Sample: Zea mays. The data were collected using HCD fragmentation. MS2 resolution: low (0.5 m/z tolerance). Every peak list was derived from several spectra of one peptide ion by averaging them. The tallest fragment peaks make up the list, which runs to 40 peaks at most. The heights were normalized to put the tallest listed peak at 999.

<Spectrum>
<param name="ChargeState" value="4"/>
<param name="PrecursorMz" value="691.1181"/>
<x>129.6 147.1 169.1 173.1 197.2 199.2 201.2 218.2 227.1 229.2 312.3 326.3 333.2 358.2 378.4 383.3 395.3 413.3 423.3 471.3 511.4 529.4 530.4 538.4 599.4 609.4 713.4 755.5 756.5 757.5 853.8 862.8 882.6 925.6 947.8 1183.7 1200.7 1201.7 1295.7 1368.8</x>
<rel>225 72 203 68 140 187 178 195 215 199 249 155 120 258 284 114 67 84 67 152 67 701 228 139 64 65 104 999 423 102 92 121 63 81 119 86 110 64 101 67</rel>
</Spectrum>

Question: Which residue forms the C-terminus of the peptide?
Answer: Lysine, written K.

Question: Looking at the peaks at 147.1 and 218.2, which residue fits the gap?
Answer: With a residue mass of 71.0, alanine (A) matches the gap of 71.1.

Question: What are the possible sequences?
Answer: VEELKPSVDDAKPVESIGIPEPVDAK 0.99

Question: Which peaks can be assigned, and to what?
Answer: {"y1": 147.1, "a2 or y2-NH3": 201.2, "y2": 218.2, "b2": 229.2, "y3": 333.2, "b3": 358.2, "y7++": 378.4, "b4": 471.3, "y5-H2O": 511.4, "y5": 529.4, "y5 M+1": 530.4, "b5": 599.4, "y7": 755.5, "y7 M+1": 756.5, "b16-H2O++": 853.8, "b16++": 862.8, "b8": 882.6, "y9": 925.6, "b18++": 947.8, "b11": 1183.7}

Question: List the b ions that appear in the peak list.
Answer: b2, b3, b4, b5, b8, b11, b16 and b18.

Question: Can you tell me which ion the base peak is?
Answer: The peak at m/z 755.5 comes from y7, that is, the last 7 residues (PEPVDAK), charge 1+.